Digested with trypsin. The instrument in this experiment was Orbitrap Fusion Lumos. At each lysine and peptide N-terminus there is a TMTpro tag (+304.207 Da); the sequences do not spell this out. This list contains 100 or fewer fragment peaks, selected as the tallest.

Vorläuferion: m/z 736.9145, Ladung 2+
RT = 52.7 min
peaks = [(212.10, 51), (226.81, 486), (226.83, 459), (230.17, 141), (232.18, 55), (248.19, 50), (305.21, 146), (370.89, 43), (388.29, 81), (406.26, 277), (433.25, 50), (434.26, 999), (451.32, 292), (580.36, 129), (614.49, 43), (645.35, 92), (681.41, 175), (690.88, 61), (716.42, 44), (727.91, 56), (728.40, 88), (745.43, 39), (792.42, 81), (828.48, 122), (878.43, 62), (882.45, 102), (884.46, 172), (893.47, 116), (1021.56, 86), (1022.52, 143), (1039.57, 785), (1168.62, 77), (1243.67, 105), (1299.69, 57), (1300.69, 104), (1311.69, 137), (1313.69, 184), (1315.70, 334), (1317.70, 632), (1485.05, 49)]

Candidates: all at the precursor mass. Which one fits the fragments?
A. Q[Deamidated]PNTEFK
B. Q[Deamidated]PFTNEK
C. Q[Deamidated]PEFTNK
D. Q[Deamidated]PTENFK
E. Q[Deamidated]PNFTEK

E, that is, Q[Deamidated]PNFTEK. The b and y ion matches total 6 for A, 6 for B, 4 for C, 4 for D and 10 for E.

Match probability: 99%
Interpreted peaks:
* 212.10 = internal-PN
* 305.21 = cleaved tag
* 406.26 = a1
* 434.26 = b1
* 451.32 = y1
* 580.36 = y2
* 645.35 = b3
* 681.41 = y3
* 727.91 = parent-H2O 2+
* 728.40 = parent-NH3 2+
* 792.42 = b4
* 828.48 = y4
* 893.47 = b5
* 1021.56 = y6-H2O
* 1022.52 = b6
* 1039.57 = y6